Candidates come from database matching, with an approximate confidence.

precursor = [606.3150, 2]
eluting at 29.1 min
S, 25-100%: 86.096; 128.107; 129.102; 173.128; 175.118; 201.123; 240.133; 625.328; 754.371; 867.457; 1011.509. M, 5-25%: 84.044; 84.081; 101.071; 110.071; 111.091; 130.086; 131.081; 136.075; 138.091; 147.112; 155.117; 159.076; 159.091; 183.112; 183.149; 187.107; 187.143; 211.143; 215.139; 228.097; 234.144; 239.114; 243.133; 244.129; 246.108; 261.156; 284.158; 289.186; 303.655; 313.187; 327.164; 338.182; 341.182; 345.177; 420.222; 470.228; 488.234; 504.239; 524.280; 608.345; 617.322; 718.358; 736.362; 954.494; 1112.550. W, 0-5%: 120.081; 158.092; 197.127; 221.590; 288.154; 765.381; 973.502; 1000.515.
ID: VTGSLETK[Carboxymethyl]YR (prob. 75%)
Labelled peaks: 84.044 -> imm E-H2O, 86.096 -> imm L/I, 131.081 -> internal-TG-CO, 136.075 -> imm Y, 158.092 -> y1-NH3, 159.076 -> internal-TG, 173.128 -> a2, 175.118 -> y1, 183.112 -> b2-H2O, 201.123 -> b2, 215.139 -> internal-LE-CO, 228.097 -> internal-TGS-H2O, 240.133 -> b3-H2O, 243.133 -> internal-LE, 246.108 -> internal-TGS, 288.154 -> internal-TK[Carboxymethyl], 327.164 -> b4-H2O, 338.182 -> y2, 345.177 -> b4, 524.280 -> y3, 625.328 -> y4, 736.362 -> y5-H2O, 754.371 -> y5, 867.457 -> y6, 954.494 -> y7, 1011.509 -> y8, 1112.550 -> y9

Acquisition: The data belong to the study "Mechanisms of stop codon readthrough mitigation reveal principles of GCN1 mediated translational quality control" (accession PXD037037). Species in the dataset: Caenorhabditis elegans and Homo sapiens. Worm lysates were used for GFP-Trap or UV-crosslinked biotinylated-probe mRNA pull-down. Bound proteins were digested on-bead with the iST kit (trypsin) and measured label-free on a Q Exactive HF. Digestion enzyme: trypsin. The peptide ions were fragmented by HCD; the mass spectrometer was Q Exactive HF.